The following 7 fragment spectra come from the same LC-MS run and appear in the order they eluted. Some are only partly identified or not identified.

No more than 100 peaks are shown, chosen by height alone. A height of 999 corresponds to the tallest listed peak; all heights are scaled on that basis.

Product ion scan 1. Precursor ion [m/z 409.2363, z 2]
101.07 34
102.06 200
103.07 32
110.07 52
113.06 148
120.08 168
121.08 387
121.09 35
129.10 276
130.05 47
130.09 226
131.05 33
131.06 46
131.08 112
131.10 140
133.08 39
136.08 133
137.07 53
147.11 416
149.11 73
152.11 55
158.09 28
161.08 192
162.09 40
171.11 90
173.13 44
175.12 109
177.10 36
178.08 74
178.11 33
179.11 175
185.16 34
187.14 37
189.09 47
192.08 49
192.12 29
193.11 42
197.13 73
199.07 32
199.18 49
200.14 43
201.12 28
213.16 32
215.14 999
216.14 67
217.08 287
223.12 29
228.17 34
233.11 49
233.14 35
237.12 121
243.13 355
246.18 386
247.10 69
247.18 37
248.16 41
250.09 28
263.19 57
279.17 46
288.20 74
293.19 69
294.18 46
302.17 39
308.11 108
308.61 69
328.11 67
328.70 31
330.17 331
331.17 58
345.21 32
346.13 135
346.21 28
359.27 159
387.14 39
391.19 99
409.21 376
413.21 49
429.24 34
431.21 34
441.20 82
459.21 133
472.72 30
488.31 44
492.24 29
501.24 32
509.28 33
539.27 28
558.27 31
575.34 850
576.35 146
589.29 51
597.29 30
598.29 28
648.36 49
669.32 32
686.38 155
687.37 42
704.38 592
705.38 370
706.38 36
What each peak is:
mz,ion
102.06,immonium E
129.10,y(1)-H2O
130.09,y(1)-NH3
147.11,y(1)
185.16,int IV-CO
189.09,int ES-CO
213.16,int IV
215.14,a(2)
216.14,a(2) M+1
217.08,int ES
228.17,y(2)-H2O
243.13,b(2)
246.18,y(2)
247.18,y(2) M+1
279.17,y(5)-H2O^2
302.17,a(3)
328.11,int ESE-H2O
330.17,b(3)
331.17,b(3) M+1
346.13,int ESE
359.27,y(3)
429.24,int SEIV
431.21,a(4)
441.20,b(4)-H2O
459.21,b(4)
488.31,y(4)
575.34,y(5)
576.35,y(5) M+1
686.38,y(6)-H2O
687.37,y(6)-H2O M+1
704.38,y(6)
705.38,y(6) M+1
Best match: LESEIVK - secure
Modified residues: none
Chemical formula: C36H64N8O13
Measured neutral mass: 816.458 Da
Stretches of unproven order: none

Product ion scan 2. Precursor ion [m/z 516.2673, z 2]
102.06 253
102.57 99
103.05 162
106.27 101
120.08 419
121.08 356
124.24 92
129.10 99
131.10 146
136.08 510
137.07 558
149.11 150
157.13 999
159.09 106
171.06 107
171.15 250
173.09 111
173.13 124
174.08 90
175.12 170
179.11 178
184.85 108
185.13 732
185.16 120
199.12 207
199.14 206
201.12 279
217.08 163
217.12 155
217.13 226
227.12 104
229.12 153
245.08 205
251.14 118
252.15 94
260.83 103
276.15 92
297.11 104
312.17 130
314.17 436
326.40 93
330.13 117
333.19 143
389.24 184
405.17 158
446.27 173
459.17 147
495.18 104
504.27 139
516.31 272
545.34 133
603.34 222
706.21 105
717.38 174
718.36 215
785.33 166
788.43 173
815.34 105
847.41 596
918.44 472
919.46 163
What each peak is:
mz,ion
102.06,immonium E
129.10,y(1)-H2O
157.13,a(2)
185.13,b(2)
276.15,y(2)
314.17,b(3)
330.13,int DVD
389.24,y(3)
504.27,y(4)
603.34,y(5)
718.36,y(6)
847.41,y(7)
918.44,y(8)
Best match: LAEDVDLEK - secure
Modified residues: none
Chemical formula: C44H74N10O18
Measured neutral mass: 1030.520 Da
Stretches of unproven order: E8-K9

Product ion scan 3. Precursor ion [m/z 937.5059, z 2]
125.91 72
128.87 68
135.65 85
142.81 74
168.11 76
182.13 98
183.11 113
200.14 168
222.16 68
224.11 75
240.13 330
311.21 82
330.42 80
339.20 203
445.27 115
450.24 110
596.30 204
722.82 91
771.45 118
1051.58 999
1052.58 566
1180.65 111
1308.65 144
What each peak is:
mz,ion
200.14,a(2)
240.13,int PAA
339.20,int VPAA
445.27,y(4)
450.24,b(5)-NH3
1051.58,y(10)
1052.58,y(10) M+1
1308.65,y(13)
Best match: QVPAAVEGAPPSPVEGQIK - uncertain
Measured neutral mass: 1872.997 Da

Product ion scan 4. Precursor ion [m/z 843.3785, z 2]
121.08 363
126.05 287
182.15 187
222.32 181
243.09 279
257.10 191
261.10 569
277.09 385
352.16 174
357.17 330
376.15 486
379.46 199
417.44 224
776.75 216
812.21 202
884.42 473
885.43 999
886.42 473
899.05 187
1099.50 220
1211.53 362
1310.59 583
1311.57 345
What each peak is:
mz,ion
277.09,b(2)
376.15,b(3)
1211.53,y(10)
1310.59,y(11)
Best match: M[Oxidation]EVVETEEGFGWTR - uncertain
Measured neutral mass: 1684.742 Da

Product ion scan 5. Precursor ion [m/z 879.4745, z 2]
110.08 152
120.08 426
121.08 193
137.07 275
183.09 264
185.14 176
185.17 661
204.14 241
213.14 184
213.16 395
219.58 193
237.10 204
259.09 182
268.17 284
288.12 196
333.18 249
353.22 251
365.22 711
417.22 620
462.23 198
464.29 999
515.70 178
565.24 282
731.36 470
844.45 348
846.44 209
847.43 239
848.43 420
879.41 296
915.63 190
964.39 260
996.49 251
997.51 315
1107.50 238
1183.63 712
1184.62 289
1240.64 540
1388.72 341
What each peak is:
mz,ion
120.08,immonium F
185.17,a(2)
204.14,y(2)
213.16,b(2)
333.18,y(3)
353.22,b(4)-H2O
731.36,y(7)
844.45,y(8)
1183.63,y(11)
1240.64,y(12)
Best match: VISAFGPEIIGQNVEGK - probable
Modified residues: none
Chemical formula: C79H128N20O25
Source protein: PsbP C-terminal domain-containing protein (LOC112281726, A0A2K1L9J6)
Species: Physcomitrium patens
Measured neutral mass: 1756.934 Da
Stretches of unproven order: V1-I2, S3-F5, P7-I9, G11-V14, G16-K17

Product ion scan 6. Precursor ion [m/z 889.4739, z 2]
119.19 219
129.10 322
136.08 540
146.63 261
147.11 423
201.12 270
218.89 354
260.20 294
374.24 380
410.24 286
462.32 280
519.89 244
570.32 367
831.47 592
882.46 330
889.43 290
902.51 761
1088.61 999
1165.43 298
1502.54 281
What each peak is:
mz,ion
129.10,y(1)-H2O
147.11,y(1)
201.12,int SL
260.20,y(2)
374.24,y(3)
831.47,y(8)
902.51,y(9)
1088.61,y(11)
Best match: SSLTDSVSVAGPGFVNIK - probable
Modified residues: none
Chemical formula: C78H128N20O27
Source protein: arginine--tRNA ligase (LOC112288833, A0A2K1JSZ7)
Species: Physcomitrium patens
Measured neutral mass: 1776.933 Da
Stretches of unproven order: S1-V7, S8-V9, G11-V15

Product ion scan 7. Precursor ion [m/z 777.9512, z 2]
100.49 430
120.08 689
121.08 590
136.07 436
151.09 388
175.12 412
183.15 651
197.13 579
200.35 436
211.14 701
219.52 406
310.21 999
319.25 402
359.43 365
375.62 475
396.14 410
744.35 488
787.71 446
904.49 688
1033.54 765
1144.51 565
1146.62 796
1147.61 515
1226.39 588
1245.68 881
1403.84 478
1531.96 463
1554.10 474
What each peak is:
mz,ion
120.08,immonium F
175.12,y(1)
197.13,b(2)
310.21,b(3)
904.49,y(8)
1033.54,y(9)
1146.62,y(10)
1245.68,y(11)
Best match: VPIVLEDGPISFIR - probable
Modified residues: none
Chemical formula: C73H119N17O20
Source protein: Pyrrolidone-carboxylate peptidase (LOC112285792, A0A2K1K699)
Species: Physcomitrium patens
Measured neutral mass: 1553.888 Da
Stretches of unproven order: V1-P2, D7-I13

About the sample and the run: The material is from Physcomitrium patens. Recorded for this sample: material: protonema; treatment: low light; mixed genotypes: wild type background (plastid roGFP2 sensor line) and gr1 knockout. Digestion was done with trypsin. The instrument in this experiment was Q Exactive; ions were fragmented by HCD.